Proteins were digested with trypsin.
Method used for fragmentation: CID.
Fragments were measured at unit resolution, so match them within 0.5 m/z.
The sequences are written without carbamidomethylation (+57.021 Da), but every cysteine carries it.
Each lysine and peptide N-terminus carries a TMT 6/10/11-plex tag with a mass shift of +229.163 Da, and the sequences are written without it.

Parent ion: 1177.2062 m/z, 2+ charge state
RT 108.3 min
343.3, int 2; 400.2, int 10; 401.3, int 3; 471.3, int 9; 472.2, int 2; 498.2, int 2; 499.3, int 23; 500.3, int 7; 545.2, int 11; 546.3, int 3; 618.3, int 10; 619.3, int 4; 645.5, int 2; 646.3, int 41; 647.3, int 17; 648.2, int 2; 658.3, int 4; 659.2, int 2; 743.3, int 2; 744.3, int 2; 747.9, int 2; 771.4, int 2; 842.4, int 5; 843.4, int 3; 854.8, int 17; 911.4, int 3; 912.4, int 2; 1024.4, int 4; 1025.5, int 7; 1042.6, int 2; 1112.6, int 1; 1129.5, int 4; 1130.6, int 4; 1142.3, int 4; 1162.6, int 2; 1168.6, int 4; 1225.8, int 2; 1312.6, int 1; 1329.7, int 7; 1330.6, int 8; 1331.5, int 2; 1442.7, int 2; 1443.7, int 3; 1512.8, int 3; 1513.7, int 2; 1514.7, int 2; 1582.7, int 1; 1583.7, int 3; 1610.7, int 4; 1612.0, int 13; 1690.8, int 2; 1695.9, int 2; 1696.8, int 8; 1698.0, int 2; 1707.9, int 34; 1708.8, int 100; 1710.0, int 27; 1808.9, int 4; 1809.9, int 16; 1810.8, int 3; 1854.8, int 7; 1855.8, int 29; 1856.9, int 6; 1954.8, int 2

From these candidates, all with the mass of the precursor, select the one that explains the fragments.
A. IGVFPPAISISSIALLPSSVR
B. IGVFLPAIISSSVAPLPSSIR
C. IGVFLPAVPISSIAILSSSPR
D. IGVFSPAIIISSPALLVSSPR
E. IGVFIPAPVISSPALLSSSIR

Which one? A, IGVFPPAISISSIALLPSSVR.

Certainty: 0.99
Fragment assignments: 545.2 [y(5)] | 658.3 [y(6)] | 771.4 [y(7)] | 842.4 [y(8)] | 1042.6 [y(10)] | 1129.5 [y(11)] | 1329.7 [y(13)] | 1610.7 [y(16)] | 1707.9 [y(17)] | 854.8 [y(17)++] | 343.3 [b(1)] | 400.2 [b(2)] | 499.3 [b(3)] | 646.3 [b(4)] | 911.4 [b(7)] | 1582.7 [b(14)] | 1695.9 [b(15)] | 1808.9 [b(16)] | 1025.5 [y(10)-NH3] | 1312.6 [y(13)-NH3] | 471.3 [a(3)] | 618.3 [a(4)] | 401.3 [b(2) isotope] | 500.3 [b(3) isotope] | 546.3 [y(5) isotope] | 647.3 [b(4) isotope] | 659.2 [y(6) isotope] | 843.4 [y(8) isotope] | 912.4 [b(7) isotope]